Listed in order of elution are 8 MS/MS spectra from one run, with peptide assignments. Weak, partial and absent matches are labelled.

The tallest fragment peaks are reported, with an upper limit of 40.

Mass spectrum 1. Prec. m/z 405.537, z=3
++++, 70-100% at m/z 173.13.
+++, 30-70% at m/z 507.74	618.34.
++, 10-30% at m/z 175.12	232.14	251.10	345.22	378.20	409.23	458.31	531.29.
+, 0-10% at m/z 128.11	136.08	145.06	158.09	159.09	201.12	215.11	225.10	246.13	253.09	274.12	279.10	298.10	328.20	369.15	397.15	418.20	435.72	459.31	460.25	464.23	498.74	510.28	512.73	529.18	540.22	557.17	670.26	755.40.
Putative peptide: SLSGDHC[Carbamidomethyl]IIGR, probability 99%
Modified residues: carbamidomethylation on C7; Formula: C49H83N17O17S; Bonds covered: 9 of 10; Neutral mass: 1213.589 Da; Peptide ends: one end was not made by the enzyme
Identified fragments:
175.12,y1
232.14,y2
345.22,y3
458.31,y4
618.34,y5
755.40,y6
378.20,y6^2
435.72,y7^2
464.23,y8^2
507.74,y9^2
201.12,b2
158.09,y1-17
215.11,y2-17
328.20,y3-17
498.74,y9-18^2
173.13,a2
145.06,internal SG
225.10,internal DH-28
246.13,internal C[Carbamidomethyl]I-28
253.09,internal DH
274.12,internal C[Carbamidomethyl]I
298.10,internal HC[Carbamidomethyl]
397.15,internal SGDH

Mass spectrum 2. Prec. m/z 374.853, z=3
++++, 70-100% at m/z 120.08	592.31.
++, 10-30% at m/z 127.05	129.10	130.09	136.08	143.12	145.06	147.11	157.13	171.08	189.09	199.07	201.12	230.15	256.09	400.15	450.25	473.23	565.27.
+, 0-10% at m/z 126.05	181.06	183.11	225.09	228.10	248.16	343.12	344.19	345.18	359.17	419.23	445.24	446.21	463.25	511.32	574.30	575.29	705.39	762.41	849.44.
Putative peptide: unknown
Neutral mass: 1121.537 Da

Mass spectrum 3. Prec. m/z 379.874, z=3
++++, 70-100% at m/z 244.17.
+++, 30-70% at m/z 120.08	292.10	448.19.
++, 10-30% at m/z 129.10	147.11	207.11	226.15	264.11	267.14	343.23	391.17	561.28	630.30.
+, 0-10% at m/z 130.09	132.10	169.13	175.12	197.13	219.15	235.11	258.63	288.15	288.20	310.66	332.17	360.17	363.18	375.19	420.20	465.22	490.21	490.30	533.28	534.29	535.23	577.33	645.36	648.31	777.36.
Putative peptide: N[Ammonia-loss]GHVGISFVPK, probability 70%; anything else, probability 30%
Neutral mass: 1136.600 Da
Identified fragments:
147.11,y1
244.17,y2
343.23,y3
490.30,y4
577.33,y5
292.10,b3
391.17,b4
448.19,b5
561.28,b6
648.31,b7
129.10,y1-18
130.09,y1-17
226.15,y2-18
630.30,b7-18
264.11,a3
363.18,a4
420.20,a5
533.28,a6
169.13,internal VP-28
197.13,internal VP
207.11,internal SF-28
235.11,internal SF
120.08,Imm-F

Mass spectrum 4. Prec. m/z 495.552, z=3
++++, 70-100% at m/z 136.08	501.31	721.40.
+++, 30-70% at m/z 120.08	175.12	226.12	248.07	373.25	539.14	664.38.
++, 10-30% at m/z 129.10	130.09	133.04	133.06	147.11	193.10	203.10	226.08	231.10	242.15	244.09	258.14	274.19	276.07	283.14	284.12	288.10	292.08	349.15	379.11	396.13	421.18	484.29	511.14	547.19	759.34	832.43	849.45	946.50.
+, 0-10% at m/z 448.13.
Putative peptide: SC[Carbamidomethyl]MC[Carbamidomethyl]PQGYQVVR, probability 99%
Modified residues: carbamidomethylation on C2 and carbamidomethylation on C4; Formula: C60H97N19O19S3; Bonds covered: 10 of 11; Neutral mass: 1483.634 Da; Peptide ends: one end was not made by the enzyme
Identified fragments:
175.12,y1
274.19,y2
373.25,y3
501.31,y4
664.38,y5
721.40,y6
849.45,y7
946.50,y8
248.07,b2
379.11,b3
539.14,b4
484.29,y4-17
832.43,y7-17
511.14,a4
226.12,internal PQ
283.14,internal PQG
292.08,internal C[Carbamidomethyl]M
349.15,internal QGY
133.04,Imm-C(cam)
136.08,Imm-Y

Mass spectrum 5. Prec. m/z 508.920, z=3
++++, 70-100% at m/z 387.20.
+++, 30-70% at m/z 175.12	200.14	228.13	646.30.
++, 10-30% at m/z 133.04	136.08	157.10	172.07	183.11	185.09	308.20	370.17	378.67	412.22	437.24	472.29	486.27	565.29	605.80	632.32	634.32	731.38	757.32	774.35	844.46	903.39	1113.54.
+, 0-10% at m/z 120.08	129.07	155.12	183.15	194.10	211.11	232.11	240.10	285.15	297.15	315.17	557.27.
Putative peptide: NLSPPLEQC[Carbamidomethyl]VPDR, probability 99%
Modified residues: carbamidomethylation on C9; Formula: C64H105N19O22S; Bonds covered: 9 of 12; Neutral mass: 1523.738 Da; Peptide ends: one end was not made by the enzyme
Identified fragments:
175.12,y1
387.20,y3
194.10,y3^2
486.27,y4
646.30,y5
774.35,y6
903.39,y7
1113.54,y9
557.27,y9^2
605.80,y10^2
228.13,b2
315.17,b3
412.22,b4
370.17,y3-17
757.32,y6-17
378.67,y6-18^2
211.11,b2-17
297.15,b3-18
200.14,a2
157.10,internal SP-28
185.09,internal SP
308.20,internal PPL
437.24,internal PPLE
133.04,Imm-C(cam)

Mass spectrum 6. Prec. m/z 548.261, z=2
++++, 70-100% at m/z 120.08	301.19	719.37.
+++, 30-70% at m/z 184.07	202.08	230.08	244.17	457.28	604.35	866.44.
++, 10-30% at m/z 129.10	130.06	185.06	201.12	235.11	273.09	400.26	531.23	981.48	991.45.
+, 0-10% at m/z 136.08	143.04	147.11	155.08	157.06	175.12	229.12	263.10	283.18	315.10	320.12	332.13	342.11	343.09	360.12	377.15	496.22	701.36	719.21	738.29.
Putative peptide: NDFDFGVGPK, probability 99%
Modified residues: none; Formula: C50H70N12O16; Bonds covered: 8 of 9; Neutral mass: 1094.507 Da; Peptide ends: one end was not made by the enzyme
Identified fragments:
147.11,y1
244.17,y2
301.19,y3
400.26,y4
457.28,y5
604.35,y6
719.37,y7
866.44,y8
230.08,b2
377.15,b3
129.10,y1-18
283.18,y3-18
701.36,y7-18
360.12,b3-17
202.08,a2
155.08,internal GP
235.11,internal DF-28
263.10,internal DF
320.12,internal DFG
120.08,Imm-F

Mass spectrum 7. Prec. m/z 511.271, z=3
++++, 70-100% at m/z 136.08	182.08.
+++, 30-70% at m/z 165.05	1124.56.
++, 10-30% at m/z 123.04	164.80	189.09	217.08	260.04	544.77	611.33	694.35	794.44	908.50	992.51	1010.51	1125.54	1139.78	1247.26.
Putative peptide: DTTILHLSENLLY, probability 90%
Modified residues: none; Formula: C69H110N16O23; Bonds covered: 5 of 12; Neutral mass: 1530.791 Da; Peptide ends: one end was not made by the enzyme
Identified fragments:
182.08,y1
217.08,b2
794.44,b7
1010.51,b9
1124.56,b10
992.51,b9-18
189.09,a2
136.08,Imm-Y

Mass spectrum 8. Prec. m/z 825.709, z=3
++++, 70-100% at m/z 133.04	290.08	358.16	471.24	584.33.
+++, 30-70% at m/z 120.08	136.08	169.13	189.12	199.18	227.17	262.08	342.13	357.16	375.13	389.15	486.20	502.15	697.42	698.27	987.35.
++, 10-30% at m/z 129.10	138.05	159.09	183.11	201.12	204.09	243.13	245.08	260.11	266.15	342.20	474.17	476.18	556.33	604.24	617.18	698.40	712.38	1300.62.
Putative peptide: ILDELLQTC[Carbamidomethyl]VDPEDC[Carbamidomethyl]PVC[Carbamidomethyl]EVA, probability 90%
Modified residues: carbamidomethylation on C9, carbamidomethylation on C15 and carbamidomethylation on C18; Formula: C103H167N25O39S3; Bonds covered: 7 of 20; Neutral mass: 2474.105 Da; Peptide ends: one end was not made by the enzyme
Identified fragments:
189.12,y2
227.17,b2
342.20,b3
471.24,b4
584.33,b5
697.42,b6
1300.62,b11
199.18,a2
556.33,a5
342.13,internal DPE
357.16,internal C[Carbamidomethyl]PV
358.16,internal LDE
375.13,internal C[Carbamidomethyl]VD
389.15,internal VC[Carbamidomethyl]E
476.18,internal TC[Carbamidomethyl]VD
486.20,internal PVC[Carbamidomethyl]E
502.15,internal PEDC[Carbamidomethyl]
698.27,internal PEDC[Carbamidomethyl]PV
133.04,Imm-C(cam)

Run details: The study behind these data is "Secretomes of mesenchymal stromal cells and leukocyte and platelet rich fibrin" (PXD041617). The specimen is from Homo sapiens. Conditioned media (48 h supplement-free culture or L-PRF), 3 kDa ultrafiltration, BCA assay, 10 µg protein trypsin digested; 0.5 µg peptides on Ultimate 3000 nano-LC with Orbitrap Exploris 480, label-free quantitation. The digest was prepared with trypsin. Fragmented using HCD.